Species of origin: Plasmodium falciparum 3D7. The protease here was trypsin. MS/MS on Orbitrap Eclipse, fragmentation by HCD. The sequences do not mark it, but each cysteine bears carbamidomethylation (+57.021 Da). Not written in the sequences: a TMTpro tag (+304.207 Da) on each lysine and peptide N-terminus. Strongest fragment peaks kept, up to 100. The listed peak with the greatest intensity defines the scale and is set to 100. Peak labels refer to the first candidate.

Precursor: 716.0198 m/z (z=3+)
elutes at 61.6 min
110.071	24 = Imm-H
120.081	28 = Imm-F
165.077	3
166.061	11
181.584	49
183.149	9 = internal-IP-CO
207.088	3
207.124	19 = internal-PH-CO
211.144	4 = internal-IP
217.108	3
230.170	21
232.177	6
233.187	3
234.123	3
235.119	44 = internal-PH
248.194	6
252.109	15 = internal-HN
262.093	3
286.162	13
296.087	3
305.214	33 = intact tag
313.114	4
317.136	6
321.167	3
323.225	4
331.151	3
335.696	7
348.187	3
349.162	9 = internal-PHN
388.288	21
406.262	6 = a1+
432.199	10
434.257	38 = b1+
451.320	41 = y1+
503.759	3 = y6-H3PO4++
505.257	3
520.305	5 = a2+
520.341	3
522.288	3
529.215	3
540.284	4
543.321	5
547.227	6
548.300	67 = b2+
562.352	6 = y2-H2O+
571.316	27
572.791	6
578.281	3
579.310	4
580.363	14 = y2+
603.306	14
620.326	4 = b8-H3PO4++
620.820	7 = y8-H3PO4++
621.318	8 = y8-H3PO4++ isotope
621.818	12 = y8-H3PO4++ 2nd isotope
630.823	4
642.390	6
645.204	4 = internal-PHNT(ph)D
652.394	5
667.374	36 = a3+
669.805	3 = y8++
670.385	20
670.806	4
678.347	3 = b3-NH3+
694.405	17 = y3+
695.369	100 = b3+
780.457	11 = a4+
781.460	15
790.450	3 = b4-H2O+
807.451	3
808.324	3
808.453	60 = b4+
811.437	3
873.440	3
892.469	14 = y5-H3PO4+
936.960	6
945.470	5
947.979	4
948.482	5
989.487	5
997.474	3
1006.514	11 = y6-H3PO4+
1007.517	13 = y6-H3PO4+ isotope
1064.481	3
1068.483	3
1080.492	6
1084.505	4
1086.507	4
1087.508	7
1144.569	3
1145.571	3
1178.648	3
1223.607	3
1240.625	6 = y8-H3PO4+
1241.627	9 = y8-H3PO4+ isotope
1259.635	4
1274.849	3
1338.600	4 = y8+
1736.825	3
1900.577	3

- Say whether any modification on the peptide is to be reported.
  Yes, namely phosphorylation on T8.

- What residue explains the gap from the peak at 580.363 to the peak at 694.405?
  It works out to 114.042, which fits asparagine (N) (residue mass 114.043).

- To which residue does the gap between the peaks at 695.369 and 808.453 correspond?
  The distance between the peaks is 113.084, which fits the residue mass of leucine or isoleucine (L/I), 113.084.

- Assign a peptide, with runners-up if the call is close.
  ENFIPHNT(ph)DNEK (very strong)

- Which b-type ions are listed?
  b1, b2, b3 and b4.

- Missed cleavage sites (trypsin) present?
  None present.

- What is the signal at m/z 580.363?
  m/z 580.363 represents y2+, namely the last 2 residues (EK), charge 1+.

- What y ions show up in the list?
  y1, y2, y3 and y8.